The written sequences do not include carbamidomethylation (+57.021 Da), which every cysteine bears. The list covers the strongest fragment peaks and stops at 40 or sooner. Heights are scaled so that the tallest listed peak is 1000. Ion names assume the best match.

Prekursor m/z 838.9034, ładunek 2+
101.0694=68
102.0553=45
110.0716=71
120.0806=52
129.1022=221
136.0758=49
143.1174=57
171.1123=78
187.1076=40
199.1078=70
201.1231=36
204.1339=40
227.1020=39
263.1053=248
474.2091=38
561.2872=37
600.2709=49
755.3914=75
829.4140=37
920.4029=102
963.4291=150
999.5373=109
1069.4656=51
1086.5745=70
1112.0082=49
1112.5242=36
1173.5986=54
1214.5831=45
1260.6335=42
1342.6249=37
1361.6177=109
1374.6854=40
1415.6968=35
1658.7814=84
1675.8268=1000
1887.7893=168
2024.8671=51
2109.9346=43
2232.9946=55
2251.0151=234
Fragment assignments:
204.1339 → y_2
561.2872 → y_5
999.5373 → y_9
1086.5745 → y_10
1173.5986 → y_11
1260.6335 → y_12
1374.6854 → y_13
129.1022 → y_1-H2O
187.1076 → y_2-NH3
102.0553 → imm(E)
Sequences that fit:
1. SSQNSSSPEVIEDIGK, 0.90
Monoisotopic mass: 1675.7901 Da | Matched intensity: 18% | Source protein: Immunity-related GTPase family M protein 3 (Igtp, Q9DCE9) | Protein positions: 44-59 | Organism: Mus musculus | Measured neutral mass: 1675.792 Da | Order not shown by the fragments: S1-Q3, P8-I11, E12-I14, G15-K16

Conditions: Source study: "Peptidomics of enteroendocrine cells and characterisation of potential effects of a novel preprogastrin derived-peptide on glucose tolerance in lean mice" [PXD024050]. The biological material was derived from Mus musculus. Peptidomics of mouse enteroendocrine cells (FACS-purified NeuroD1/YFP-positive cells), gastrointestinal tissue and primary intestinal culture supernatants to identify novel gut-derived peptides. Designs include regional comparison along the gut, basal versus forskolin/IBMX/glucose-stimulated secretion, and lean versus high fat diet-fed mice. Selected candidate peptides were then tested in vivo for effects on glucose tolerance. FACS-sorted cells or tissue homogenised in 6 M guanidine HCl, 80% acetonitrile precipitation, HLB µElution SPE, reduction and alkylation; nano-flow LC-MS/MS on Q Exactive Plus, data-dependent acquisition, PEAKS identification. Protease treatment was omitted before the peptides were measured.